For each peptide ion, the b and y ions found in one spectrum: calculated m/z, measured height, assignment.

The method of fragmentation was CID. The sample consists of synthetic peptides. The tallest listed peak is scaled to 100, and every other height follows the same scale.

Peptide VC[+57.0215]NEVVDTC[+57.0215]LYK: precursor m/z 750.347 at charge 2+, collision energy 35
- 1353.581;8% <b11>
- 1240.588;53% <y10>
- 1190.518;7% <b10>
- 1126.545;13% <y9>
- 1077.434;2% <b9>
- 997.502;52% <y8>
- 917.403;4% <b8>
- 898.434;100% <y7>
- 816.356;9% <b7>
- 799.365;66% <y6>
- 701.329;43% <b6>
- 684.339;34% <y5>
- 620.798;1% <y10²⁺>
- 602.260;36% <b5>
- 583.291;13% <y4>
- 503.192;25% <b4>
- 423.260;4% <y3>
- 374.149;4% <b3>
- 310.176;5% <y2>
- 260.106;12% <b2>

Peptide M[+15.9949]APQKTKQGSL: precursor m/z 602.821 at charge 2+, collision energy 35
- 986.563;34% <y9>
- 929.487;1% <b8>
- 889.510;1% <y8>
- 801.429;9% <b7>
- 761.452;7% <y7>
- 673.334;5% <b6>
- 633.357;11% <y6>
- 572.286;5% <b5>
- 537.274;9% <b10²⁺>
- 532.309;5% <y5>
- 529.304;4% <y10²⁺>
- 493.785;100% <y9²⁺>
- 465.247;8% <b8²⁺>
- 444.191;2% <b4>
- 404.214;5% <y4>
- 337.171;1% <b6²⁺>
- 276.155;2% <y3>
- 219.134;7% <y2>

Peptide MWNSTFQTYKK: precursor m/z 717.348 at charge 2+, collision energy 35
- 1302.648;8% <y10>
- 1287.583;5% <b10>
- 1159.488;5% <b9>
- 1116.568;100% <y9>
- 1002.525;51% <y8>
- 996.424;3% <b8>
- 915.493;29% <y7>
- 895.377;5% <b7>
- 814.446;32% <y6>
- 767.318;2% <b6>
- 667.377;14% <y5>
- 651.828;45% <y10²⁺>
- 644.295;10% <b10²⁺>
- 620.250;3% <b5>
- 558.788;28% <y9²⁺>
- 539.319;19% <y4>
- 519.202;7% <b4>
- 501.766;10% <y8²⁺>
- 458.250;4% <y7²⁺>
- 438.271;7% <y3>
- 432.170;10% <b3>
- 318.127;33% <b2>
- 275.208;4% <y2>

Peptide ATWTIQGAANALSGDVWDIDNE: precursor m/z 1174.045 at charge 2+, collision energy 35
- 1988.920;7% <y19>
- 1970.961;28% <b19>
- 1887.872;8% <y18>
- 1857.877;7% <b18>
- 1774.788;35% <y17>
- 1742.850;37% <b17>
- 1646.729;28% <y16>
- 1589.708;4% <y15>
- 1556.770;44% <b16>
- 1518.671;27% <y14>
- 1457.702;21% <b15>
- 1447.634;37% <y13>
- 1342.675;9% <b14>
- 1333.591;23% <y12>
- 1285.654;29% <b13>
- 1262.554;39% <y11>
- 1198.621;49% <b12>
- 1149.469;100% <y10>
- 1085.537;40% <b11>
- 1062.438;41% <y9>
- 1014.500;24% <b10>
- 1005.416;15% <y8>
- 900.457;25% <b9>
- 890.389;29% <y7>
- 829.420;17% <b8>
- 791.321;36% <y6>
- 758.383;5% <b7>
- 701.362;12% <b6>
- 605.241;17% <y5>
- 573.303;9% <b5>
- 490.214;5% <y4>
- 460.219;4% <b4>
- 377.130;9% <y3>
- 359.171;1% <b3>

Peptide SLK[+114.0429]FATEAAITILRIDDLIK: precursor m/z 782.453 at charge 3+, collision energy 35
- 1100.123;4% <b19²⁺>
- 1073.118;21% <y18²⁺>
- 1043.581;1% <b18²⁺>
- 987.039;8% <b17²⁺>
- 952.049;43% <y17²⁺>
- 929.525;2% <b16²⁺>
- 891.457;1% <b7>
- 878.514;45% <y16²⁺>
- 872.520;1% <y7>
- 842.996;9% <y15²⁺>
- 815.470;1% <b14²⁺>
- 792.472;3% <y14²⁺>
- 762.414;2% <b6>
- 727.951;5% <y13²⁺>
- 716.419;100% <y6>
- 692.432;3% <y12²⁺>
- 661.367;3% <b5>
- 656.914;1% <y11²⁺>
- 600.372;2% <y10²⁺>
- 590.330;6% <b4>
- 488.308;3% <y4>
- 443.261;21% <b3>
- 373.281;8% <y3>

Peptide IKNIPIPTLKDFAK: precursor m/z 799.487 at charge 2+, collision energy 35
- 1451.862;4% <b13>
- 1380.825;2% <b12>
- 1356.789;7% <y12>
- 1242.746;5% <y11>
- 1233.757;5% <b11>
- 1129.662;100% <y10>
- 1118.730;2% <b10>
- 1032.609;3% <y9>
- 990.635;2% <b9>
- 919.525;19% <y8>
- 877.551;2% <b8>
- 776.503;4% <b7>
- 742.945;8% <y13²⁺>
- 726.435;13% <b13²⁺>
- 721.424;2% <y6>
- 690.916;2% <b12²⁺>
- 679.450;17% <b6>
- 621.876;2% <y11²⁺>
- 608.340;2% <y5>
- 566.366;2% <b5>
- 565.334;10% <y10²⁺>
- 480.245;2% <y4>
- 469.313;10% <b4>
- 460.266;1% <y8²⁺>
- 365.218;3% <y3>
- 356.229;6% <b3>

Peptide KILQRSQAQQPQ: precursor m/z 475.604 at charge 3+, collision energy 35
- 648.855;2% <y11²⁺>
- 639.867;19% <b11²⁺>
- 592.313;100% <y10²⁺>
- 591.341;49% <b10²⁺>
- 535.771;1% <y9²⁺>
- 527.312;9% <b9²⁺>
- 463.283;2% <b8²⁺>
- 427.764;2% <b7²⁺>
- 372.188;1% <y3>
- 355.270;1% <b3>
- 244.129;39% <y2>
- 147.076;3% <y1>

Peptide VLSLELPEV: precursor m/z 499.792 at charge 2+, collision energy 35
- 881.498;40% <b8>
- 786.424;6% <y7>
- 752.455;6% <b7>
- 699.392;2% <y6>
- 655.403;71% <b6>
- 586.308;10% <y5>
- 542.318;42% <b5>
- 457.266;52% <y4>
- 413.276;12% <b4>
- 344.182;100% <y3>
- 247.129;4% <y2>
- 213.160;10% <b2>

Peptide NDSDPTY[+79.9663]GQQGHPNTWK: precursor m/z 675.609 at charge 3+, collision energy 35
- 955.889;4% <y16²⁺>
- 930.288;2% <b8>
- 898.375;55% <y15²⁺>
- 873.266;1% <b7>
- 854.859;39% <y14²⁺>
- 846.818;2% <b15²⁺>
- 797.346;100% <y13²⁺>
- 748.820;5% <y12²⁺>
- 698.296;3% <y11²⁺>
- 645.336;8% <y5>
- 630.237;3% <b6>
- 576.781;10% <y10²⁺>
- 529.189;3% <b5>
- 484.241;1% <y8²⁺>
- 432.136;12% <b4>
- 317.109;2% <b3>
- 230.077;8% <b2>

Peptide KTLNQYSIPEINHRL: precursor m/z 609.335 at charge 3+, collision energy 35
- 1174.610;1% <b10>
- 991.568;2% <y8>
- 948.515;35% <b8>
- 878.484;49% <y7>
- 849.452;44% <y14²⁺>
- 847.952;14% <b14²⁺>
- 835.431;11% <b7>
- 798.928;48% <y13²⁺>
- 781.432;7% <y6>
- 769.902;1% <b13²⁺>
- 748.399;4% <b6>
- 742.386;5% <y12²⁺>
- 652.389;14% <y5>
- 621.336;2% <y10²⁺>
- 587.809;4% <b10²⁺>
- 585.336;5% <b5>
- 539.305;14% <y4>
- 523.287;2% <b9²⁺>
- 496.288;5% <y8²⁺>
- 474.761;3% <b8²⁺>
- 457.277;2% <b4>
- 439.746;100% <y7²⁺>
- 425.262;4% <y3>
- 418.219;5% <b7²⁺>
- 374.703;2% <b6²⁺>
- 326.698;2% <y5²⁺>
- 288.203;2% <y2>
- 230.150;1% <b2>
- 229.142;10% <b4²⁺>